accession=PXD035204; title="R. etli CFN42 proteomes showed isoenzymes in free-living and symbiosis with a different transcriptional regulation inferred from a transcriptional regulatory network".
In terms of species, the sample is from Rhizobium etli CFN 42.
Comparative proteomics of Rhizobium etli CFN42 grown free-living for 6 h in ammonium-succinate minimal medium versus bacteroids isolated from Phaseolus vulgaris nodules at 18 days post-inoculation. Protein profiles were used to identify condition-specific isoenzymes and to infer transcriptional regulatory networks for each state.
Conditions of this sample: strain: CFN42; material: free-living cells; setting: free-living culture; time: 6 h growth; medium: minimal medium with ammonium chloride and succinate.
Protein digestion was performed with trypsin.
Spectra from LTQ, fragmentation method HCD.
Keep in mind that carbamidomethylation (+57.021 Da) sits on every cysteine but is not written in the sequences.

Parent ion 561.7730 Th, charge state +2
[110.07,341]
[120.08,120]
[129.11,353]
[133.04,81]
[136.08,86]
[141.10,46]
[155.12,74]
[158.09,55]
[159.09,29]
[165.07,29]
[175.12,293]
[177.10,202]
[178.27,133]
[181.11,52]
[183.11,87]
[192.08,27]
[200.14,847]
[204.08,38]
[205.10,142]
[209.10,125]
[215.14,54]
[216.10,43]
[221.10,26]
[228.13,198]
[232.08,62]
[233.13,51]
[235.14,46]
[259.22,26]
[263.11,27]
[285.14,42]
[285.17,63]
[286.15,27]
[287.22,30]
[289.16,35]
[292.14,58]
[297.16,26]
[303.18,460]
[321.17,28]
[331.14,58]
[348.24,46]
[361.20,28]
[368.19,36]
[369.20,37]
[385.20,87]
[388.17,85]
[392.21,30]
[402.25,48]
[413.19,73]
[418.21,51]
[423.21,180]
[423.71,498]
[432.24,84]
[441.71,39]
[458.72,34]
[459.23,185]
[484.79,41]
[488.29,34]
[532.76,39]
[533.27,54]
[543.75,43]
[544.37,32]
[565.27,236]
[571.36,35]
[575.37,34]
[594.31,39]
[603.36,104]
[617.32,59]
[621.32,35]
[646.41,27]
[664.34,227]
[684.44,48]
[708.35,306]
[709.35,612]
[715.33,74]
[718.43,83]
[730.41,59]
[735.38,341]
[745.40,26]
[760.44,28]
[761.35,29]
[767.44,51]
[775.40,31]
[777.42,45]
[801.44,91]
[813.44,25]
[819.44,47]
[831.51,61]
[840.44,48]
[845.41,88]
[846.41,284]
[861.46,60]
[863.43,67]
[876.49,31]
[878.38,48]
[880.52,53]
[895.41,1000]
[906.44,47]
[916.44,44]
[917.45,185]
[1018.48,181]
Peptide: NICAVFDQR
Match confidence: very high
Modified residues: only the fixed ones
Theoretical neutral mass: 1121.5288 Da
Precursor mass error: +2.4 ppm
Bond coverage: 7 of 8
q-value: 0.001
From protein: Hypothetical conserved protein (RHE_CH00551, Q2KCR7)
Protein's organism: Rhizobium etli
Measured neutral mass: 1121.531 Da
Order not fixed by the main ion series: N1-I2
Marked peaks: F immonium at 120.08 | C(cam) immonium at 133.04 | y1-NH3 at 158.09 | y1 at 175.12 | a2 at 200.14 | b2 at 228.13 | y2-H2O at 285.17 | y2-NH3 at 286.15 | y2 at 303.18 | int(CAV) at 331.14 | y6++ at 368.19 | b3 at 388.17 | y3 at 418.21 | y4 at 565.27 | y5 at 664.34 | y6 at 735.38 | y7-NH3 at 878.38 | y7 at 895.41
Probable second peptide in the scan: GFAHFEAWR [z=2] - b2 at 205.10 | y2 at 361.20 | b4 at 413.19 | y3 at 432.24 | y5 at 708.35 | y6 at 845.41 | y7 at 916.44